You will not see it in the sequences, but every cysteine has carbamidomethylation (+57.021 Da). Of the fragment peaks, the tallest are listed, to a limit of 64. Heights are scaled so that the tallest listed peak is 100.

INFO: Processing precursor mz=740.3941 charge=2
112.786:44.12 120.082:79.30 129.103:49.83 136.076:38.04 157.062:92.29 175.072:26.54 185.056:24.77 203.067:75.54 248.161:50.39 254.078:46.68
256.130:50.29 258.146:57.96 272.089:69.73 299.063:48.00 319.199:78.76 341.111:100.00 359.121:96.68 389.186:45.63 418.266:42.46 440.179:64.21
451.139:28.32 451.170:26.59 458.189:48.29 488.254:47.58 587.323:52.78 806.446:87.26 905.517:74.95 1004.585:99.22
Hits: {"DSSSVVVSGLMVATK": "99%"}
Molecular formula: C62H110N16O23S
Mass error: +5.8 ppm
Share of listed intensity explained: 56%
Cleavages seen: 7 of 14
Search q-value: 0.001
Protein match: Fibronectin (FN1, P02751)
Taxon: Homo sapiens
Observed mass: 1478.774 Da
Peptide ends: one end was not made by the enzyme
Matched peaks: y(2)+ 248.161 | y(3)+ 319.199 | y(4)+ 418.266 | y(8)+ 806.446 | y(9)+ 905.517 | y(10)+ 1004.585 | b(2)+ 203.067 | y(1)-H2O+ 129.103 | b(2)-H2O+ 185.056 | b(3)-H2O+ 272.089 | b(4)-H2O+ 359.121 | b(5)-H2O+ 458.189 | a(2)+ 175.072 | int SGL 258.146 | int SGLM 389.186

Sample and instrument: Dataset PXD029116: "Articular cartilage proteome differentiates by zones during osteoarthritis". Species sampled: Homo sapiens. Experimental condition: material: articular cartilage; extract: deep zone. Peptides were produced with trypsin as the protease. The data come from Q Exactive.